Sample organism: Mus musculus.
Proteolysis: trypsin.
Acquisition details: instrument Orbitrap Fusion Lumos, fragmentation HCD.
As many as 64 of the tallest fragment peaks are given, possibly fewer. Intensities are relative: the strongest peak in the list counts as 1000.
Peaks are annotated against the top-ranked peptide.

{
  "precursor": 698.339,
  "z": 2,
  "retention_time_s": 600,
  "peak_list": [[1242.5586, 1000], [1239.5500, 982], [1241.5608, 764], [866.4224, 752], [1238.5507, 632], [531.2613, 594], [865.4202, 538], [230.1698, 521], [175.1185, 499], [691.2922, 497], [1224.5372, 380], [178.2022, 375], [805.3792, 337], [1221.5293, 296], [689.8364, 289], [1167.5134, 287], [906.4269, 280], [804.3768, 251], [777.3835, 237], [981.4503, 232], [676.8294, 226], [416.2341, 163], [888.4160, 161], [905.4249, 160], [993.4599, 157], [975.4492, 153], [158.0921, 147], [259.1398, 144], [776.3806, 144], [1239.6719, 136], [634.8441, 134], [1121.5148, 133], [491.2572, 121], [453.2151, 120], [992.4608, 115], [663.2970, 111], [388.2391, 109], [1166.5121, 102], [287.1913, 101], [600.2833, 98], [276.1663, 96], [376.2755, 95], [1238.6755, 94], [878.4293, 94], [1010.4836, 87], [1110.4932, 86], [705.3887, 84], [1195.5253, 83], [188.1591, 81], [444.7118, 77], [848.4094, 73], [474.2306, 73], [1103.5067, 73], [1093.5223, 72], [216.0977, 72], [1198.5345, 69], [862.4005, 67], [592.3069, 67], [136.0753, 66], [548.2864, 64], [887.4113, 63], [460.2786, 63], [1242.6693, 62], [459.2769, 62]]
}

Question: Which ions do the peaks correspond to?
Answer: 175.12 y1, 276.17 y2, 491.26 y4, 592.31 y5, 705.39 y6, 865.42 y7, 287.19 b1, 416.23 b2, 531.26 b3, 691.29 b4, 804.38 b5, 905.42 b6, 992.46 b7, 158.09 y1-NH3, 259.14 y2-NH3, 474.23 y4-NH3, 887.41 b6-H2O, 388.24 a2, 663.30 a4, 776.38 a5, 230.17 intact tag

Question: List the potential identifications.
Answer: [+229.1629]-GEDC[+57.0215]LTSQTR
Probability correct: 99%